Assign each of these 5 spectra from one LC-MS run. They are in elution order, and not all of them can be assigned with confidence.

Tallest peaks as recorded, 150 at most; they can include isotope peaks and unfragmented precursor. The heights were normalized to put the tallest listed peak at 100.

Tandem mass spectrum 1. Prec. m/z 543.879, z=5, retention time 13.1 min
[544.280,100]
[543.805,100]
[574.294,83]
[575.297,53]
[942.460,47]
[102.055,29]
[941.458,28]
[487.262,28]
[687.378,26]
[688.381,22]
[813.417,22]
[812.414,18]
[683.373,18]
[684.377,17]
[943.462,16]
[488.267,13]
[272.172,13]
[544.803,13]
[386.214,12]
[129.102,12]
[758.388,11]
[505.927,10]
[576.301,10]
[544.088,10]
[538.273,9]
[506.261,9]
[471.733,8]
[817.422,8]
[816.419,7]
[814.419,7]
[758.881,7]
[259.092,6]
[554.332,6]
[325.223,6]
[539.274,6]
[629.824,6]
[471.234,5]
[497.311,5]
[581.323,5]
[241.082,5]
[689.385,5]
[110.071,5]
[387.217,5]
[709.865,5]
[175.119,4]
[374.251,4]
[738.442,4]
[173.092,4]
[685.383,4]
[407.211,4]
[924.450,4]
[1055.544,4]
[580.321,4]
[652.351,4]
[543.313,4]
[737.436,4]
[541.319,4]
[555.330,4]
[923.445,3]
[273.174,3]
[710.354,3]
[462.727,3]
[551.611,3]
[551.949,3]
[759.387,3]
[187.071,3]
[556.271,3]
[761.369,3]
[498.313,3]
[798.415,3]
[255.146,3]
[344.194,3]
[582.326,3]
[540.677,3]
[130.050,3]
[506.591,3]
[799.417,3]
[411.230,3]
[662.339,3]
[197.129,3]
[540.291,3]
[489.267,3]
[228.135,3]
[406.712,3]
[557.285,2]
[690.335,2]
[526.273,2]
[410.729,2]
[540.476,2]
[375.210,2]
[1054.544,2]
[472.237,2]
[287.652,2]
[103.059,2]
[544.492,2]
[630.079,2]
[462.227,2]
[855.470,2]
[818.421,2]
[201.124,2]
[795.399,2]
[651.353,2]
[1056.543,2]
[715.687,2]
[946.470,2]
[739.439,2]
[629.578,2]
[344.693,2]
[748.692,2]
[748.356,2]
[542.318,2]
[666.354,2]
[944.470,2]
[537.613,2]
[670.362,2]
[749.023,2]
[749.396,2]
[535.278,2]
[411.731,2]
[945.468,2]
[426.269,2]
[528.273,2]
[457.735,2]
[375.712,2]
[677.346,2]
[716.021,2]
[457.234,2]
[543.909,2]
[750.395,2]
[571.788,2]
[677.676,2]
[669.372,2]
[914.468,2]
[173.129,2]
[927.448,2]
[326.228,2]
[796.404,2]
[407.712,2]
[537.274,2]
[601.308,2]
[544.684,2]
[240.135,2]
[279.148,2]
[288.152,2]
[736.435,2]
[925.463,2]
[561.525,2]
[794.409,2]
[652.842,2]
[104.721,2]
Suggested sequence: unknown
Part of the spectrum fits: KPVTAGEEELSTNPR (3+), giving 175.119 y1; 272.172 y2; 325.223 b3; 386.214 y3; 426.269 b4; 487.262 y4; 497.311 b5; 554.332 b6; 574.294 y5; 683.373 b7; 687.378 y6; 812.414 b8; 816.419 y7; 941.458 b9; 945.468 y8; 1054.544 b10

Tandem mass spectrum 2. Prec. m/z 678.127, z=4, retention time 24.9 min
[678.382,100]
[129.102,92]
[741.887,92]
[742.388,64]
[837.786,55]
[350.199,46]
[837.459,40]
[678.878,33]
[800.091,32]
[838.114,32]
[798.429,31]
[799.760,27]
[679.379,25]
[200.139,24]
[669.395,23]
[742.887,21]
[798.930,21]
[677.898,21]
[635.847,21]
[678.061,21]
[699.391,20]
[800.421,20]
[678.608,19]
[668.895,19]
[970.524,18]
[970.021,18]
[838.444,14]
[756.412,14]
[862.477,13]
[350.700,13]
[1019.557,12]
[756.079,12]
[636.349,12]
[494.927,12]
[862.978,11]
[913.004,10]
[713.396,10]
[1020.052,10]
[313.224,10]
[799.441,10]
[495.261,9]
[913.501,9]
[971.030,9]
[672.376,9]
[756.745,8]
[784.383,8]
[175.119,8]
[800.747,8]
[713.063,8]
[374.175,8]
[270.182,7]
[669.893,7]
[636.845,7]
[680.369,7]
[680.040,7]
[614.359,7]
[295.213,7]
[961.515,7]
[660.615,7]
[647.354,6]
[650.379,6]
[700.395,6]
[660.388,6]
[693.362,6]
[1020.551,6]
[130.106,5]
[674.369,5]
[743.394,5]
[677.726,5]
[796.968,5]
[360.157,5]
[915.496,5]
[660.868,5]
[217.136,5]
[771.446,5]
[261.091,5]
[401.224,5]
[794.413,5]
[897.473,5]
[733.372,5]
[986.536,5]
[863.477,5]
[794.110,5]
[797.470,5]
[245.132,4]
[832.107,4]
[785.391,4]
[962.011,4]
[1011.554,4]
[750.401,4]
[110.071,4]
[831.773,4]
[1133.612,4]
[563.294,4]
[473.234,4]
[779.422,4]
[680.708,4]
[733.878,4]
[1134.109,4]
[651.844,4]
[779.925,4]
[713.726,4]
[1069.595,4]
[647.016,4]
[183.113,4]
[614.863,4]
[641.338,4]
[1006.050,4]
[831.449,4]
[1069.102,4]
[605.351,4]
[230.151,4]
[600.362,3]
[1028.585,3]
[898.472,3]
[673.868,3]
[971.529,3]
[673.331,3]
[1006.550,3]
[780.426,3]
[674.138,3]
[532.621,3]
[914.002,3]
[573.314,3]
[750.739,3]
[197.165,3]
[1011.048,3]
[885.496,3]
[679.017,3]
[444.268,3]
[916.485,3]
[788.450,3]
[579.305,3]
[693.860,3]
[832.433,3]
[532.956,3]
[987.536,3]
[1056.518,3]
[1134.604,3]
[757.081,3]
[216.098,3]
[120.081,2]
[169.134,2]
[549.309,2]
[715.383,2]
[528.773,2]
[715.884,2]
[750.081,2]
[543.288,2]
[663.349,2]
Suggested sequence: unassigned

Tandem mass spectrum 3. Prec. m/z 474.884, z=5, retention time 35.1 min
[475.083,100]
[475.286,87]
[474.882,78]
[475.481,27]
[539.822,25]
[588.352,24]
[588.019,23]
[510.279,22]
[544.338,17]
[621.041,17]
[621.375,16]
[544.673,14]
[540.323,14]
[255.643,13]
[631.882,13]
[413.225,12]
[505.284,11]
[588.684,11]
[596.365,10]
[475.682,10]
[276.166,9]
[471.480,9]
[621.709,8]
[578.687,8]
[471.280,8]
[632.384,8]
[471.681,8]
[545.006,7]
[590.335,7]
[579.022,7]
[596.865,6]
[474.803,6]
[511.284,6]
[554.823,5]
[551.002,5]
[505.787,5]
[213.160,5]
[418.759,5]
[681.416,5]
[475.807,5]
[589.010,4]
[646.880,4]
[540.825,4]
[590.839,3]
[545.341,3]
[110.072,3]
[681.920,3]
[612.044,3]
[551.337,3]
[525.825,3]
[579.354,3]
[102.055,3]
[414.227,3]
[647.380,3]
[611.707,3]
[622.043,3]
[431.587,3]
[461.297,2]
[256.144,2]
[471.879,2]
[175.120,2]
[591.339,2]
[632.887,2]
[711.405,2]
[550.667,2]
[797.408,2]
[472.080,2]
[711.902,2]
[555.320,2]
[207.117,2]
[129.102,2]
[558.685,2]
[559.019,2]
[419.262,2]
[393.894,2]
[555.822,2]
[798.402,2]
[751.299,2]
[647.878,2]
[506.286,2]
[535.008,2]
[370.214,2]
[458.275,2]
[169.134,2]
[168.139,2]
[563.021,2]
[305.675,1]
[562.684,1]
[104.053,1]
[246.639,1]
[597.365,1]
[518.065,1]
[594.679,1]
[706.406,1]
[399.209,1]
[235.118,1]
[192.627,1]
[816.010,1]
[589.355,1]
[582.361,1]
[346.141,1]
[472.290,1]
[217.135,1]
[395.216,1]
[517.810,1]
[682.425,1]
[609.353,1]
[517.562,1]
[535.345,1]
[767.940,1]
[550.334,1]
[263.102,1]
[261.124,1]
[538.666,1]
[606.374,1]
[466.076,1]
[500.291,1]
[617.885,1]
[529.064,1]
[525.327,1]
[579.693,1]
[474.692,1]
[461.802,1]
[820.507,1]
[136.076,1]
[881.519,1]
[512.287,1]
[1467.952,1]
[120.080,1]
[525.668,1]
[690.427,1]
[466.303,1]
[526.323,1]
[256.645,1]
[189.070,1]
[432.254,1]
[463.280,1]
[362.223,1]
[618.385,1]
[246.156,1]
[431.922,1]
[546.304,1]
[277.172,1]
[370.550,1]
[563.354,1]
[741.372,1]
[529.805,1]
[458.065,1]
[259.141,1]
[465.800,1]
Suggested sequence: no reliable match

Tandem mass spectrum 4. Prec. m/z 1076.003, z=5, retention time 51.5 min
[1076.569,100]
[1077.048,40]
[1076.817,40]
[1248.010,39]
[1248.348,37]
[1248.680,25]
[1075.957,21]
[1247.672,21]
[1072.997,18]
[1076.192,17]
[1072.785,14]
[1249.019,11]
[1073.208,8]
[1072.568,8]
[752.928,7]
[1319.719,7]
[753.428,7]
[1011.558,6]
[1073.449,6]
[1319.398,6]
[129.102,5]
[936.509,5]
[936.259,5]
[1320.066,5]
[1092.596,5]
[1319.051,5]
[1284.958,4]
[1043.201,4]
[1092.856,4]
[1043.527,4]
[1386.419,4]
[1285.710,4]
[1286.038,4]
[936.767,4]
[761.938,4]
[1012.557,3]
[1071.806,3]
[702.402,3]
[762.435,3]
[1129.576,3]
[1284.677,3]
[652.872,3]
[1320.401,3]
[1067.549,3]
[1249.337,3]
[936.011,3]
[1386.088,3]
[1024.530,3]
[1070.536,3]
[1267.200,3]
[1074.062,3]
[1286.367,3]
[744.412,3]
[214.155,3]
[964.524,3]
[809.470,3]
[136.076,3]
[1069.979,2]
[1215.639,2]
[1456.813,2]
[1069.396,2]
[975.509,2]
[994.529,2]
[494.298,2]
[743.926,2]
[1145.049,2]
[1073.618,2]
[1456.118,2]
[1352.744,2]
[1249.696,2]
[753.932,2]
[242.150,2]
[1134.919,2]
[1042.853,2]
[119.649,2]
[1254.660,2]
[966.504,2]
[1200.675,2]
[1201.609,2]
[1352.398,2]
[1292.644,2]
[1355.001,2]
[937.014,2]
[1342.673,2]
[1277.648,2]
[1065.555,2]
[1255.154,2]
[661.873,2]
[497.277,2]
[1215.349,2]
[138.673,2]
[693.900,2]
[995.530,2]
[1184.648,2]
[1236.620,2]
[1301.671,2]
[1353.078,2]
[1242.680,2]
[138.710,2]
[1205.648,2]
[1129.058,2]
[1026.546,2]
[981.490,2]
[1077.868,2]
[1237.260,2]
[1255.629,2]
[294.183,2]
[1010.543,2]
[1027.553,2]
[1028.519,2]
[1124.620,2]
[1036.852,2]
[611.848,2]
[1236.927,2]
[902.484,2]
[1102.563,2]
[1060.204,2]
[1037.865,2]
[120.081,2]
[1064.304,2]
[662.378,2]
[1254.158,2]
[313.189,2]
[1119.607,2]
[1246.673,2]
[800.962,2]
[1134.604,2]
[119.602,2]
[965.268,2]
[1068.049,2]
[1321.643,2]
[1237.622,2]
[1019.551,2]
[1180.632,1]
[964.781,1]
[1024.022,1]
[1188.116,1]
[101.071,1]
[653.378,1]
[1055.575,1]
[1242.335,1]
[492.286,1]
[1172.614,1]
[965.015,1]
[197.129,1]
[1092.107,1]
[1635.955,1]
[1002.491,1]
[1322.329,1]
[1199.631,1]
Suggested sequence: unassigned

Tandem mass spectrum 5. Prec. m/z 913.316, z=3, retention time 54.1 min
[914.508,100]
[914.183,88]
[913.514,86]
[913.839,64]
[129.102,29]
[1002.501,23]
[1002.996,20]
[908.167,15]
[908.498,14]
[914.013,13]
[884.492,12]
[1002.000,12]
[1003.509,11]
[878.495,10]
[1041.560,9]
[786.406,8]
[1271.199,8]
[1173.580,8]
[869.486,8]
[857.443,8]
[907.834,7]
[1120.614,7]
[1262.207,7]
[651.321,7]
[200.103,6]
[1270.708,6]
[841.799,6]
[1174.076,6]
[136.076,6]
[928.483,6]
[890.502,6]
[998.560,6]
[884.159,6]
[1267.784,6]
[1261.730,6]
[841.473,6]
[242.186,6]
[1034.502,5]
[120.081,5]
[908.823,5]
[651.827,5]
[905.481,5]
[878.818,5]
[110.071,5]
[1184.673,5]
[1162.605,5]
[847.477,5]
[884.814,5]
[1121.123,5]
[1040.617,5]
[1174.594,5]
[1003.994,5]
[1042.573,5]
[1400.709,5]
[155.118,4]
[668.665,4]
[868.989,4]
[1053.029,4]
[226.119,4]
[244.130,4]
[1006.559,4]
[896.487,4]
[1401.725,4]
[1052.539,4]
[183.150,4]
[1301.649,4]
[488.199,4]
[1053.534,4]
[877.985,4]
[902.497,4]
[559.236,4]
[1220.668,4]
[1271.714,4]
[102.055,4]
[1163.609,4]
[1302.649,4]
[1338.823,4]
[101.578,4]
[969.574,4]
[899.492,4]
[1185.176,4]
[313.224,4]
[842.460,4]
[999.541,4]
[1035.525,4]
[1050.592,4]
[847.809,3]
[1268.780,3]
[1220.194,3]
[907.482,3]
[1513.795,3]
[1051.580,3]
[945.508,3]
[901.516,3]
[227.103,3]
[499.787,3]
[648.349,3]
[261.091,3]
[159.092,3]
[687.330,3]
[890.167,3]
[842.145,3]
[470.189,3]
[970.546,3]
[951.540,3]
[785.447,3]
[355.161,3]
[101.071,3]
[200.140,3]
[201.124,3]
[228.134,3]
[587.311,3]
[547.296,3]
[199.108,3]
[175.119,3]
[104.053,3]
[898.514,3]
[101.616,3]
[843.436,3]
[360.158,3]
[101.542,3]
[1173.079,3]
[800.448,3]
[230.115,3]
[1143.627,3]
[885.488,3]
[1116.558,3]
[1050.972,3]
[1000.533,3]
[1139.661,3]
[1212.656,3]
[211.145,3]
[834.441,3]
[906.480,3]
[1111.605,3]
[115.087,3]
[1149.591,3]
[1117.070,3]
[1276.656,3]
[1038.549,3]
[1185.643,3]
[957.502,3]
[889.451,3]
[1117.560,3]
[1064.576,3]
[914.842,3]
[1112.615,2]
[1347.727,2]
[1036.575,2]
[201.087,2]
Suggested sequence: unassigned

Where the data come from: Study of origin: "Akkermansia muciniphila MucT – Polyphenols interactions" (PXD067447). Organism: Akkermansia muciniphila ATCC BAA-835. Experimental condition: strain: MucT (ATCC BAA-835); material: cells; medium: basal medium; treatment: vehicle control; time: 12 h. Protease used: trypsin. The instrument was Orbitrap Exploris 480, and the fragmentation method was HCD.